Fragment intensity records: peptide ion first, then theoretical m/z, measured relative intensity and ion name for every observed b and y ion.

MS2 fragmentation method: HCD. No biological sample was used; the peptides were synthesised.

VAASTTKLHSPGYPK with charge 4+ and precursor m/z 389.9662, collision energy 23
147.113 3 y1+
171.113 19 b2+
242.150 2 b3+
244.166 18 y2+
281.155 25 y5++
303.843 3 b9+++
324.671 10 y6++
332.854 4 b10+++
393.201 3 y7++
407.229 2 y3+
410.228 4 y11+++
439.238 27 y12+++
449.743 7 y8++
455.261 4 b9++
462.917 60 y13+++
464.250 7 y4+
486.596 100 y14+++
498.777 2 b10++
513.790 5 y9++
561.303 35 y5+
564.314 13 y10++
614.838 31 y11++
648.335 12 y6+
658.354 95 y12++
693.872 15 y13++
785.394 5 y7+
898.478 3 y8+

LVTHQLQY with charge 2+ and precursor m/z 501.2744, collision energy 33
182.081 98 y1+
213.160 28 b2+
290.166 11 b5++
310.140 11 y2+
314.207 3 b3+
346.708 5 b6++
410.737 2 b7++
451.266 19 b4+
579.325 100 b5+
688.341 5 y5+
692.409 64 b6+
789.389 15 y6+
820.468 21 b7+
888.457 4 y7+

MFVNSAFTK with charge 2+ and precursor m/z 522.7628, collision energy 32
147.113 87 y1+
248.160 28 y2+
277.153 6 y5++
279.116 72 b2+
378.185 11 b3+
395.229 40 y3+
457.243 17 y8++
466.266 21 y4+
553.298 34 y5+
667.341 72 y6+
766.409 100 y7+
913.478 49 y8+

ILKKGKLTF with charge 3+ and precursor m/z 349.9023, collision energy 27
166.086 31 y1+
227.175 5 b2+
242.186 13 b4++
267.134 11 y2+
334.745 2 b6++
347.218 2 y6++
391.287 2 b7++
411.266 35 y7++
441.810 8 b8++
467.808 100 y8++
508.313 2 y4+
565.334 15 y5+
668.482 6 b6+
693.429 53 y6+
821.524 6 y7+

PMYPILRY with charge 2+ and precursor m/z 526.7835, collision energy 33
182.081 4 y1+
229.101 59 b2+
331.205 8 y5++
338.182 2 y2+
392.164 10 b3+
412.737 3 y6++
451.266 3 y3+
564.350 6 y4+
661.403 100 y5+
824.466 65 y6+
955.507 31 y7+

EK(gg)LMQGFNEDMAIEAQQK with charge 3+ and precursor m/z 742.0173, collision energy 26
147.113 10 y1+
275.171 10 y2+
358.701 6 y6++
372.188 11 b2+
394.219 2 y7++
403.230 10 y3+
459.739 4 y8++
474.267 43 y4+
485.272 11 b3+
531.755 4 b8++
596.277 10 b9++
603.310 100 y5+
616.312 10 b4+
638.796 3 y11++
653.790 22 b10++
716.394 98 y6+
719.310 6 b11++
740.840 3 y13++
744.371 15 b5+
754.829 7 b12++
787.431 92 y7+
801.392 16 b6+
811.371 3 b13++
875.892 3 b14++
918.471 36 y8+
948.461 16 b7+
1033.498 41 y9+
1062.504 8 b8+
1162.541 13 y10+
1191.546 3 b9+
1276.584 10 y11+
1306.573 13 b10+
1508.651 4 b12+

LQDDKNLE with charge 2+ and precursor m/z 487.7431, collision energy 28
148.060 27 y1+
242.150 47 b2+
431.201 12 y7++
503.282 12 y4+
618.309 17 y5+
714.342 25 b6+
733.336 100 y6+
861.395 29 y7+

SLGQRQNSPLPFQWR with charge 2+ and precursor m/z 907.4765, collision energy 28
175.119 50 y1+
733.378 100 y5+
943.515 50 y7+
1081.575 100 b10+

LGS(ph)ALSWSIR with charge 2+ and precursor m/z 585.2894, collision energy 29
171.113 9 b2+
175.119 8 y1+
288.203 4 y2+
338.111 5 b3+
375.235 19 y3+
381.219 2 y6++
522.232 1 b5+
561.314 29 y4+
648.346 100 y5+
761.430 41 y6+
832.468 15 y7+
999.466 4 y8+
1056.487 7 y9+

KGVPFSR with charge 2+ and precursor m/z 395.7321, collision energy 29
175.119 6 y1+
186.124 5 b2+
253.640 7 y4++
262.151 2 y2+
285.192 13 b3+
409.219 4 y3+
506.272 100 y4+
605.341 11 y5+
662.362 65 y6+

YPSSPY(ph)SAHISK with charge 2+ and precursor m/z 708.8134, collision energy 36
147.113 21 y1+
234.145 69 y2+
261.123 49 b2+
347.229 24 y3+
348.155 19 b3+
435.187 13 b4+
484.288 36 y4+
491.723 90 y8++
535.239 34 y9++
535.703 12 b9++
555.325 12 y5+
578.755 2 y10++
592.245 2 b10++
627.282 33 y11++
642.357 20 y6+
885.387 14 y7+
933.339 3 b8+
982.439 100 y8+
1069.471 46 y9+
1156.503 61 y10+
1253.556 8 y11+

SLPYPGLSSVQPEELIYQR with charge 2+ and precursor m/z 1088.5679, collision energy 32
175.119 8 y1+
201.123 11 b2+
298.176 19 b3+
303.178 5 y2+
461.239 2 b4+
466.241 19 y3+
579.325 8 y4+
615.314 4 b6+
692.409 11 y5+
728.398 2 b7+
821.452 8 y6+
858.452 62 y15++
939.983 6 y16++
950.494 3 y7+
988.510 8 y17++
1047.547 100 y8+
1175.605 40 y9+
1274.674 15 y10+
1361.706 21 y11+
1448.738 35 y12+
1561.822 6 y13+
1618.844 8 y14+
1715.896 42 y15+
1878.960 3 y16+
1976.012 2 y17+

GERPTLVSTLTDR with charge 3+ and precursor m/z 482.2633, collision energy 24
175.119 10 y1+
187.071 1 b2+
252.642 4 y4++
271.140 2 b5++
290.146 5 y2+
303.166 5 y5++
327.682 9 b6++
343.172 2 b3+
346.682 5 y6++
377.216 26 b7++
391.194 46 y3+
396.217 1 y7++
420.732 8 b8++
471.256 2 b9++
504.278 45 y4+
541.273 12 b5+
605.325 31 y5+
654.357 100 b6+
692.357 82 y6+
753.425 38 b7+
791.426 9 y7+
840.457 8 b8+
941.505 7 b9+

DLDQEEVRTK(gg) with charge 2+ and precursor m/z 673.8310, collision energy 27
229.118 41 b2+
261.156 19 y1+
344.145 27 b3+
362.203 34 y2+
472.204 15 b4+
502.262 16 y7++
518.305 76 y3+
559.775 48 y8++
601.246 22 b5+
616.318 7 y9++
617.373 51 y4+
730.289 14 b6+
746.416 79 y5+
829.357 10 b7+
875.458 100 y6+
985.458 32 b8+
1003.517 35 y7+
1086.506 14 b9+
1118.544 50 y8+